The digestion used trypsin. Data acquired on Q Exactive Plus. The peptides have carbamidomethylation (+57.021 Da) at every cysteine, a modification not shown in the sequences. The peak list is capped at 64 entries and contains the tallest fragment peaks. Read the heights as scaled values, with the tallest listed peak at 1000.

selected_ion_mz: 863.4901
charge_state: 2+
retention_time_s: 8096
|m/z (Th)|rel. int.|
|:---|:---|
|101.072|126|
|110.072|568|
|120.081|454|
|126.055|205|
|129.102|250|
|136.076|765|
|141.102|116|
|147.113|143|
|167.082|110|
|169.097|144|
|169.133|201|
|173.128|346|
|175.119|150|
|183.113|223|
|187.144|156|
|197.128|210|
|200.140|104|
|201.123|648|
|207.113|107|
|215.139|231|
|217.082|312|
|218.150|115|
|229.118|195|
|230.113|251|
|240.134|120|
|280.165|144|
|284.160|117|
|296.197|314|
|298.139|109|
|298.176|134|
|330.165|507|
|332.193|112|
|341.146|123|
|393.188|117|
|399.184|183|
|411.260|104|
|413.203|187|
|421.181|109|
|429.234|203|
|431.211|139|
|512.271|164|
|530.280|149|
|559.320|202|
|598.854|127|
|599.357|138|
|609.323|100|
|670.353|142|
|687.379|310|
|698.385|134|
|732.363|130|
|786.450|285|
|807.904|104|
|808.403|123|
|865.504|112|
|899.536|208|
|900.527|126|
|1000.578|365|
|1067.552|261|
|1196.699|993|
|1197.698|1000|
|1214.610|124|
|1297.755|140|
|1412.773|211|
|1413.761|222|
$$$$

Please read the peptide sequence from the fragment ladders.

A precursor at m/z 863.4901 with charge 2+ means a neutral mass of 1724.966 Da.

y series, read from the C-terminus, starting from water plus a proton (19.018):
y1 147.113: +128.095 = K
y2 218.150: +71.037 = A
y3 332.193: +114.043 = N
y5 559.320: +227.127 = a gap that may be A + R, or L/I + N, or Q + V (this step gives no order)
y6 687.379: +128.059 = Q
y7 786.450: +99.071 = V
y8 899.536: +113.086 = L/I
y9 1000.578: +101.042 = T
y11 1196.699: +196.121 = a gap that may be P + V (this step gives no order)
y12 1297.755: +101.056 = T
y13 1412.773: +115.018 = D
From the last y ion to the whole peptide (MH+): 313.20 = an open gap

The b series goes from the N-terminus, and its starting value is a proton (1.007):
b2 201.123: +200.116 = a gap that may be L/I + S, or T + V (this step gives no order)
b4 429.234: +228.111 = a gap that may be D + L/I, or E + V, or M + P (this step gives no order)
b5 530.280: +101.046 = T

Joining the ladders at b 201.123 and y 1412.773: 113.08 = L/I

Putting the steps together: <gap 200.116>LDT<gap 196.121>TLVQ<gap 227.127>NAK. This is not a full sequence. I and L are not distinguished.

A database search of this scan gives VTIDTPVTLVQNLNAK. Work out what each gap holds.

200.116 Da is VT, whose residues add up to 200.116.
196.121 Da is PV, whose residues add up to 196.121.
227.127 Da is NL, whose residues add up to 227.127.
The whole peptide comes to 1724.967 Da, against 1724.966 measured.

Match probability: 99%
Annotated peaks: 101.072 = imm Q | 129.102 = y1-H2O | 147.113 = y1 | 173.128 = a2 | 183.113 = b2-H2O | 200.140 = y2-H2O | 201.123 = b2 | 218.150 = y2 | 280.165 = int. TPV-H2O | 296.197 = b3-H2O | 298.176 = int. TPV | 330.165 = int. TID | 332.193 = y3 | 411.260 = int. PVTL | 413.203 = int. DTPV | 429.234 = b4 | 431.211 = int. TIDT | 512.271 = b5-H2O | 530.280 = b5 | 559.320 = y5 | 598.854 = y11^2 | 599.357 = y11^2+i | 609.323 = b6-H2O | 670.353 = y6-NH3 | 687.379 = y6 | 786.450 = y7 | 899.536 = y8 | 1000.578 = y9 | 1196.699 = y11 | 1197.698 = y11+i | 1297.755 = y12 | 1412.773 = y13